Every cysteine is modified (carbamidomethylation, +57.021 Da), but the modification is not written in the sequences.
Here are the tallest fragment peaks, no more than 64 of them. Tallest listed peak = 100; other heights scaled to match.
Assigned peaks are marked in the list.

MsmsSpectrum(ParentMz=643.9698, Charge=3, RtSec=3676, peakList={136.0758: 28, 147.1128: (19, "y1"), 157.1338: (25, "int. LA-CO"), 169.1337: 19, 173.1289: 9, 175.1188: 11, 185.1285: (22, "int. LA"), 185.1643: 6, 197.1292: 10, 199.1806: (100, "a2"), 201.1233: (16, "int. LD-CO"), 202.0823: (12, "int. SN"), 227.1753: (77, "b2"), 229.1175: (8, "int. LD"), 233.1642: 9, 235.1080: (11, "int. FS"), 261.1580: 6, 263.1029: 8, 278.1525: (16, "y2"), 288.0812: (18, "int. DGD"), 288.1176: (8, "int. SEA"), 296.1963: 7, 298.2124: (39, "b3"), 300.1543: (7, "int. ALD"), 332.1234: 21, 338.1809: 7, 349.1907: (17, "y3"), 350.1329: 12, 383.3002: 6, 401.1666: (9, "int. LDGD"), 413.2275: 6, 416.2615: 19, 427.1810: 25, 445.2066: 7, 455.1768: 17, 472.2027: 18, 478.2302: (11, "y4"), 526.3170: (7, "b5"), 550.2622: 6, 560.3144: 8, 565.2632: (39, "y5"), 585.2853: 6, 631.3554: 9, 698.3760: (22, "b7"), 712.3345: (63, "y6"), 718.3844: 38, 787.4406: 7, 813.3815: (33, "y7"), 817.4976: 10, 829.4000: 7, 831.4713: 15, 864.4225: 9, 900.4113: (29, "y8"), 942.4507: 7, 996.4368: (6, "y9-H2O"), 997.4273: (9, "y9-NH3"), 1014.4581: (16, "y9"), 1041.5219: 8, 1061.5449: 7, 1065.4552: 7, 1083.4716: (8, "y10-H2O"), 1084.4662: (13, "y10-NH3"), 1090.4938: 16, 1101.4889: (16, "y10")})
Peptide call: ILALDGDMSNSTFSEAMK
ID confidence: secure
PTMs: none | Formula: C81H132N20O30S2 | Calculated mass: 1928.8860 Da | Explained intensity: 62% | Cleavages seen: 14 of 17 | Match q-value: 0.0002 | Precursor neutral mass: 1928.888 Da | Residues the ladder does not order: L4-D5, G6-D7

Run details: The sample originates from Psylliodes chrysocephalus. Experimental condition: material: whole body, adult females (pool of 4). The digesting enzyme was trypsin. Data were collected with HCD fragmentation on Q Exactive.